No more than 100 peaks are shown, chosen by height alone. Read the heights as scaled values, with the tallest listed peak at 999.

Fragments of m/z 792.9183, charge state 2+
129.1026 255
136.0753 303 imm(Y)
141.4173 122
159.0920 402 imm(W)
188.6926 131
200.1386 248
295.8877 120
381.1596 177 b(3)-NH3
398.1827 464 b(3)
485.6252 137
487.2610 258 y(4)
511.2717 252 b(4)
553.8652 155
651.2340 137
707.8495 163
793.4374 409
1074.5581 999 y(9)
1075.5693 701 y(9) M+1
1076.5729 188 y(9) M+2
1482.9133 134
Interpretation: NPWIPVIYDSPQR
Conf.: highly likely
PTMs: none
Elemental formula: C74H109N19O20
Explained intensity: 65%
Source protein: Uma2 family endonuclease (CPZ25_018250, A0A4P9CE39)
Location: 158-170

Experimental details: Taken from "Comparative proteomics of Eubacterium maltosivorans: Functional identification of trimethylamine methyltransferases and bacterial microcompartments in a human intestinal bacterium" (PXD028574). Taxonomy: Eubacterium maltosivorans. Sample details: material: cells; medium: basal medium with 2.5 g/L peptone and 2.5 g/L yeast extract; time: late exponential phase. The enzyme used for digestion was trypsin. Peptides were fragmented with HCD and the spectra were recorded on Orbitrap Exploris 480.